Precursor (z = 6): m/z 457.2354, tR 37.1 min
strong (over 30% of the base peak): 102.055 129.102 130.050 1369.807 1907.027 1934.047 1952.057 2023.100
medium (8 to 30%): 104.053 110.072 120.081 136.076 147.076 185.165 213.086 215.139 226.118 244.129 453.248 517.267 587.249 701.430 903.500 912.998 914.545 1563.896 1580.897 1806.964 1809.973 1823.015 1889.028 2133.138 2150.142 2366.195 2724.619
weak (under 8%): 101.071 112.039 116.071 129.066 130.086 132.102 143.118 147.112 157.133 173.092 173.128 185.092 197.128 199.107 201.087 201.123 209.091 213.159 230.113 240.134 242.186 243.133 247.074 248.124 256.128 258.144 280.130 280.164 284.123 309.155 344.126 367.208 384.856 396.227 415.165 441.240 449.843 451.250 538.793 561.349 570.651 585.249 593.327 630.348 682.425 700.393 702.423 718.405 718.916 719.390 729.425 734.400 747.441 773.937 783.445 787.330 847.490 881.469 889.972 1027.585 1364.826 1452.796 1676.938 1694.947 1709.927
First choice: (+42.01)-SDKPDMAEIEKFDKSKLKKTETQ
How sure: 0.70
Other possibilities: SDK(+42.01)PDMAEIEKFDKSKLKKTETQ (prob. 0.15)
Protein: Thymosin beta-4 (TMSB4X, P62328); Location: 2-24; Species: Homo sapiens; Neutral mass: 2737.369 Da
Peak identities (first sequence):
m/z 101.071: immonium Q
m/z 102.055: a1
m/z 104.053: immonium M
m/z 120.081: immonium F
m/z 129.066: y1-H2O
m/z 130.050: b1
m/z 147.076: y1
m/z 230.113: y2-H2O
m/z 248.124: y2
m/z 284.123: b5-H2O++
m/z 344.126: internal PDM
m/z 415.165: internal PDMA
m/z 570.651: y14+++
m/z 585.249: b5
m/z 734.400: y6
m/z 787.330: b7
m/z 847.490: y7
m/z 903.500: y15-NH3++
m/z 1452.796: y12
m/z 1580.897: y13
m/z 1709.927: y14
m/z 1823.015: y15
m/z 1934.047: y16-H2O
m/z 1952.057: y16
m/z 2023.100: y17
m/z 2366.195: y20

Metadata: Source organism: Homo sapiens. Recorded for this sample: material: jejunum biopsy tissue; extract: peptides, guanidine HCl homogenate, acetonitrile precipitation, HLB solid phase extraction, reduced and alkylated. Note that the peptides were measured with no protease digestion. Instrument used: Q Exactive.